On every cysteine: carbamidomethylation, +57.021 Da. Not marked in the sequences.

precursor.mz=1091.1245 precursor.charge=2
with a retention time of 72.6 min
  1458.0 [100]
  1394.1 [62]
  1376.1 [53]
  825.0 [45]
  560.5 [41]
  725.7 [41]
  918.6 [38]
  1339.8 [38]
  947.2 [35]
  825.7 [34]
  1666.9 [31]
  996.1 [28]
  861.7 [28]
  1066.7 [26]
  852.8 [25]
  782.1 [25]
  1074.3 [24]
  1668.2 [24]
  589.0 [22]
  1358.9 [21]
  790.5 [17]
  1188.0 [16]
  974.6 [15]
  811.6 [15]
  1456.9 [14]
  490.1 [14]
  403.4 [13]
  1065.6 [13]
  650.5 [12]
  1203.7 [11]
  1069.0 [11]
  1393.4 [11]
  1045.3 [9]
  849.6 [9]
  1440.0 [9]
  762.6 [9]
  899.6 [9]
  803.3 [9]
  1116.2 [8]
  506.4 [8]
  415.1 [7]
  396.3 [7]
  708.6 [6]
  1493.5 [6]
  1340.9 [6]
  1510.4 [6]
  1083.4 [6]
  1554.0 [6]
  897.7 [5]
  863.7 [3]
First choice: SLFLVNDW[+3.9949]HAGLVPILLAAK
Confidence in the match: 0.35
Also possible: n/a
Observed mass: 2180.234 Da
Fragment assignments: 560.5 b5, 708.6 y7-NH3, 725.7 y7, 811.6 y15 2+, 825.0 y8, 947.2 b17 2+, 1065.6 y11, 1188.0 b10, 1339.8 b12-H2O, 1440.0 b13-NH3, 1456.9 b13, 1554.0 b14, 1666.9 b15

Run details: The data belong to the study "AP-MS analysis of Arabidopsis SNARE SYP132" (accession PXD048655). The sample was taken from Arabidopsis thaliana. Digestion was done with trypsin. Spectra from LTQ Orbitrap Elite, fragmentation method CID. Fragment tolerance: 0.5 m/z.